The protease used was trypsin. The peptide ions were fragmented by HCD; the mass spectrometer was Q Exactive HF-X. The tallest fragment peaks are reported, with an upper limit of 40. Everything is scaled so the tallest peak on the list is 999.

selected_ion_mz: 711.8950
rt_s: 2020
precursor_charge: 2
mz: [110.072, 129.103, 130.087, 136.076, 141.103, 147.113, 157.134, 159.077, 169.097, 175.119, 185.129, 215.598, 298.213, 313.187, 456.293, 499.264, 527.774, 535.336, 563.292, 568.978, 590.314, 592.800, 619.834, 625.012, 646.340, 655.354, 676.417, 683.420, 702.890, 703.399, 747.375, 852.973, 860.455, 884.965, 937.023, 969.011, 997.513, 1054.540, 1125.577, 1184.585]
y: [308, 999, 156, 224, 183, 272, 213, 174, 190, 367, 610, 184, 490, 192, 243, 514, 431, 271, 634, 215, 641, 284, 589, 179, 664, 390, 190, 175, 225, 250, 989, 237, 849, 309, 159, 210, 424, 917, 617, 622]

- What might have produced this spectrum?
  LAIAGHLTQQNTR
Certainty: firm
Not ruled out: none found

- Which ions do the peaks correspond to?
  175.119: y1, 747.375: y6, 860.455: y7, 997.513: y8, 499.264: y8(2+), 1054.540: y9, 527.774: y9(2+), 1125.577: y10, 563.292: y10(2+), 619.834: y11(2+), 655.354: y12(2+), 185.129: b2, 298.213: b3, 676.417: b7, 157.134: a2, 702.890: precursor-18(2+), 313.187: internal AIAG, 110.072: immonium H

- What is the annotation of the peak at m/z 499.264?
  The identity of the m/z 499.264 peak is y8(2+): the last 8 residues (HLTQQNTR), charge 2+.

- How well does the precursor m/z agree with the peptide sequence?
  Calculated m/z: 711.8942; error: +1.1 ppm.

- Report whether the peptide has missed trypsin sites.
  Zero missed sites.

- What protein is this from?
  Light harvesting complex protein (LHCP48, D8LNK6), residues 85 to 97; number of other genes with the same peptide: 13.